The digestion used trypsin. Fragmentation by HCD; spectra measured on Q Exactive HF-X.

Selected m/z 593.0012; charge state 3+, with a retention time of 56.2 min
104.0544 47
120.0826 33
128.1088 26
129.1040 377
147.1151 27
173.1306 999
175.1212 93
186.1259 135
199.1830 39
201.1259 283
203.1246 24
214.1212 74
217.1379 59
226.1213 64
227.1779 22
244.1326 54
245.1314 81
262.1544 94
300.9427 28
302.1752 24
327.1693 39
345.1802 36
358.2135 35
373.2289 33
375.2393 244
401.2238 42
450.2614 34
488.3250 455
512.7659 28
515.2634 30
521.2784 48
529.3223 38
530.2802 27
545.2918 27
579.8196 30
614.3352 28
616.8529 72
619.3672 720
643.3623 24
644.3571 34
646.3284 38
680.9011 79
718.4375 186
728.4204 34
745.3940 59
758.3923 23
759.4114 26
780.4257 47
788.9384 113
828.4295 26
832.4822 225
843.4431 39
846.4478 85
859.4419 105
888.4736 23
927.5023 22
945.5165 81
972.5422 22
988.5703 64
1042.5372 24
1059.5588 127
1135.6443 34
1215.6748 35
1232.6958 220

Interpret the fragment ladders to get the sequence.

Precursor (3+) at m/z 593.0012: neutral mass 1775.982 Da.

y-ion series, C-terminus onward, starting at 19.018 (water plus a proton):
y1 175.1212: +156.1034 = R
y2 262.1544: +87.0332 = S
y3 375.2393: +113.0849 = L/I
y4 488.3250: +113.0857 = L/I
y5 619.3672: +131.0422 = M
y6 718.4375: +99.0703 = V
y7 832.4822: +114.0447 = N
y ion 988.5703: +156.0881 = possibly R, or G + V (order not shown)
y ion 1135.6443: +147.0740 = F
y ion 1232.6958: +97.0515 = P
Remainder from the last y ion to MH+: 544.29 = a gap, not read here

b series, N-terminal residue first, counted from a proton (1.007):
b2 201.1259: +200.1186 = possibly L/I + S, or T + V (order not shown)
b3 302.1752: +101.0493 = T
b ion 846.4478: +544.2726 = a gap, not read here
b ion 945.5165: +99.0687 = V
b ion 1059.5588: +114.0423 = N

Across the two ladders, b 302.1752 to the complement of y 1232.6958: 243.13 = possibly D + K, or R + S (order not shown)
Across the two ladders, b 846.4478 to the complement of y 988.5703: 57.02 = G

Partial sequence: {200.1186}T{243.13}PFGVNVMLLSR. L is written for L/I.

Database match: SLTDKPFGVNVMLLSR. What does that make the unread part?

Gap 200.1186 -> SL (200.116)
Gap 243.13 -> DK (243.122)
The whole peptide comes to 1775.960 Da, against 1775.982 measured.

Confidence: 99%
Peak annotations: 104.0544 (imm. M), 120.0826 (imm. F), 173.1306 (a2), 175.1212 (y1), 186.1259 (VN-CO internal), 199.1830 (LL-CO internal), 201.1259 (b2), 214.1212 (VN internal), 217.1379 (PF-CO internal), 227.1779 (LL internal), 244.1326 (DK internal), 245.1314 (PF internal), 262.1544 (y2), 302.1752 (b3), 327.1693 (TDK-H2O internal), 345.1802 (TDK internal), 358.2135 (y3-NH3), 373.2289 (KPF internal), 375.2393 (y3), 401.2238 (PFGV internal), 488.3250 (y4), 521.2784 (b10-H2O 2+), 530.2802 (b10 2+), 579.8196 (b11 2+), 614.3352 (PFGVNV internal), 616.8529 (y11 2+), 619.3672 (y5), 680.9011 (y12 2+), 718.4375 (y6), 780.4257 (y14-NH3 2+), 788.9384 (y14 2+), 828.4295 (b8-H2O), 832.4822 (y7), 846.4478 (b8), 927.5023 (b9-H2O), 945.5165 (b9), 988.5703 (y9), 1042.5372 (b10-NH3), 1059.5588 (b10), 1135.6443 (y10), 1215.6748 (y11-NH3), 1232.6958 (y11)